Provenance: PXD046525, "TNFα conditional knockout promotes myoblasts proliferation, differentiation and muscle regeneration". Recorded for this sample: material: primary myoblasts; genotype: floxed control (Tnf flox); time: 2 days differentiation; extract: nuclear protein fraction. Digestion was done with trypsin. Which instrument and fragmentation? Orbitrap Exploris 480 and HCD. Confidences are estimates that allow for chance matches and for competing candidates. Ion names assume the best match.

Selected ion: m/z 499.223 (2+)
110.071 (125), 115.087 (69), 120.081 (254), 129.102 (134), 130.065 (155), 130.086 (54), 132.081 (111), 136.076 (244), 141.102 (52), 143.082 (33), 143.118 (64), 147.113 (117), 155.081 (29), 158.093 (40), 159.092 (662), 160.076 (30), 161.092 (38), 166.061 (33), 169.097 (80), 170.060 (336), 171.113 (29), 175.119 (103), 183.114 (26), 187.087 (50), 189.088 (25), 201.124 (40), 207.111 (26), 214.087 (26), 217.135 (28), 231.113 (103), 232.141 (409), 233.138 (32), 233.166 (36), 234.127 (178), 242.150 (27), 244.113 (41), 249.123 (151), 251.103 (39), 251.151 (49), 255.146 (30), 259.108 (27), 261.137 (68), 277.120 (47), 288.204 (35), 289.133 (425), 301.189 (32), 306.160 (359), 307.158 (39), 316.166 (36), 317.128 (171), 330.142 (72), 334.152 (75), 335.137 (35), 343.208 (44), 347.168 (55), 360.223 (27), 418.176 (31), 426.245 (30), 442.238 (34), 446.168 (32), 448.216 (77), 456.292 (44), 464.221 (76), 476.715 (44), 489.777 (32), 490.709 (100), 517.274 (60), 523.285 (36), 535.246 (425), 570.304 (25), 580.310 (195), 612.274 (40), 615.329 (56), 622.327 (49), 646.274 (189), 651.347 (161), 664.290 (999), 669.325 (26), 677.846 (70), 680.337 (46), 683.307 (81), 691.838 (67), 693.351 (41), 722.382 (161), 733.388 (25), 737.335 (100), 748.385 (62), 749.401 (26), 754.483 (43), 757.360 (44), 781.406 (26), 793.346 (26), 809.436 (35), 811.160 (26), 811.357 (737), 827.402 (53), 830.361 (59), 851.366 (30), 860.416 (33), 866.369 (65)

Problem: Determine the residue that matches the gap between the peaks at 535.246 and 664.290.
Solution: Between the peaks lies a gap of 129.044, matching glutamate (E), for which the residue mass is 129.043.

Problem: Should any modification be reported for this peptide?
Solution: Modifications to report: none.

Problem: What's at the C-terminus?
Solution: Residue: arginine (R).

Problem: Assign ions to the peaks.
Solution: 175.119 = y1; 232.141 = y2; 347.168 = y3; 448.216 = y4; 535.246 = y5; 664.290 = y6; 811.357 = y7; 334.152 = b2; 158.093 = y1-17; 330.142 = y3-17; 646.274 = y6-18; 793.346 = y7-18; 306.160 = a2; 490.709 = p-17^2+; 161.092 = internal-ST-28; 189.088 = internal-ST; 120.081 = Imm-F; 159.092 = Imm-W

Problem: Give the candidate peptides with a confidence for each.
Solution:
- WFESTDGR (confidence 0.99)
Likely interfering peptide: EFAAGYNVK/2 at m/z 499.75, with 147.113 = y1; 277.120 = b2; 360.223 = y3; 523.285 = y4; 580.310 = y5; 651.347 = y6; 722.382 = y7